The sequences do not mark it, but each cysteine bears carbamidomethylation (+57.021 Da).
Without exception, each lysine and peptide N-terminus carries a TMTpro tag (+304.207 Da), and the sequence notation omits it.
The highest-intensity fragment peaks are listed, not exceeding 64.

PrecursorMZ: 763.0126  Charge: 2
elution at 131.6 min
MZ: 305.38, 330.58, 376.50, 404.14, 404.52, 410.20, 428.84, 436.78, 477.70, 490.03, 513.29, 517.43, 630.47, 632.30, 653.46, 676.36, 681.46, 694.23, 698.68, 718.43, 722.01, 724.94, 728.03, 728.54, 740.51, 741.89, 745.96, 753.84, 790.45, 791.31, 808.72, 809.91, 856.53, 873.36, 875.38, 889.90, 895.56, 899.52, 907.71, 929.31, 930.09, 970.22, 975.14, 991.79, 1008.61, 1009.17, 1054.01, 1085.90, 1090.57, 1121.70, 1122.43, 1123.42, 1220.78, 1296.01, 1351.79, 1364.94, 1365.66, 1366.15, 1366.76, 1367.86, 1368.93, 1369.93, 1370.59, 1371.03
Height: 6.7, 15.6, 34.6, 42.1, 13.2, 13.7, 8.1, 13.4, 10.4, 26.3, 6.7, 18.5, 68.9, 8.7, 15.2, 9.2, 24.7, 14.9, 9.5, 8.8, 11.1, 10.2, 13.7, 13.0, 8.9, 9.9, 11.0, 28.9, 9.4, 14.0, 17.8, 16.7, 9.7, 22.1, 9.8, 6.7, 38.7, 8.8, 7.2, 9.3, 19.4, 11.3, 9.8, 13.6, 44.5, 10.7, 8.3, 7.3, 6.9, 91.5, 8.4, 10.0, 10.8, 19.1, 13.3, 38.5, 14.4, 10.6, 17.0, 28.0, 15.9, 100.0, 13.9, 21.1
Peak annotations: {"895.56": "y8", "1008.61": "y9", "1121.70": "y10", "404.14": "b1", "517.43": "b2", "630.47": "b3", "1220.78": "b9-NH3", "753.84": "precursor-H2O²⁺"}
Potential peptides:
  VILPQVLLGLR 0.90
Elemental formula: C66[13C]7H130N16[15N]2O16
Theoretical neutral mass: 1524.0088 Da
Precursor mass error: +1.2 ppm
Bond coverage: 3 of 10
Protein: Protein-associating with the carboxyl-terminal domain of ezrin (Scyl3, Q9DBQ7)
Residues: 376-386
Protein's organism: Mus musculus
Observed mass: 1524.011 Da

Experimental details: The origin of the sample is Mus musculus. Proteomics part of a multi-omics study of retinal aging across nine genetically diverse mouse strains (C57BL/6J, 129S1/SvImJ, NZO/HlLtJ, WSB/EiJ, CAST/EiJ, PWK/PhJ, NOD/ShiLtJ, A/J, BALB/cJ) at 4, 12 and 18+ months in both sexes. Retinal samples were randomized into TMTpro 16-plex multiplexes with a pooled carrier channel, so each run mixes strains and ages. Experimental condition: material: retina; mixed conditions: nine mouse strains at 4, 12 and 18 months, both sexes, plus pooled carrier channel. Protease for the digest: trypsin. Instrument and fragmentation method: Orbitrap Eclipse, CID. The fragment scans are low resolution (about ±0.5 m/z).